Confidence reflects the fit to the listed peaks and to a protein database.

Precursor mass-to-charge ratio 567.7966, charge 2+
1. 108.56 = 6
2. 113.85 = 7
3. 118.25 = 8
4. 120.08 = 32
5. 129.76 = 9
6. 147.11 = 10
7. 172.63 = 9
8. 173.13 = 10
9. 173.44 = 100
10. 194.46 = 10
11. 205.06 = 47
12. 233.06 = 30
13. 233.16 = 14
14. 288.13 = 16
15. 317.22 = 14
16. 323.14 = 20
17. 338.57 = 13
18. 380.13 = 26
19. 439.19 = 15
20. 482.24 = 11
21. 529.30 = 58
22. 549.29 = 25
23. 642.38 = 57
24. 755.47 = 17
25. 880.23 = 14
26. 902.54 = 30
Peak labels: {"y1": 147.11, "y3": 317.22, "y5": 529.30, "y6": 642.38, "y7": 755.47, "y8": 902.54, "b2": 233.06, "b3": 380.13, "a2": 205.06, "imm(F)": 120.08}
Candidates, best first:
1. AC[+58.0055]FILPDLGK | confident
PTMs: carboxymethylation on C2 | Precursor mass error: -0.4 ppm | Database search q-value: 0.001 | From protein: Alpha-1-antiproteinase (SERPINA1, P34955) | Protein positions: 272-281 | Organism: Bos taurus | Order taken from the database: A1-C2, P6-D7, L8-G9

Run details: Species of origin: Homo sapiens. Sample details: strain: adipose-derived mesenchymal stromal cells; material: conditioned medium; treatment: none (resting); extract: proteins retained on 3 kDa filter. Proteins were cut into peptides with trypsin. Analysis was carried out on Orbitrap Fusion.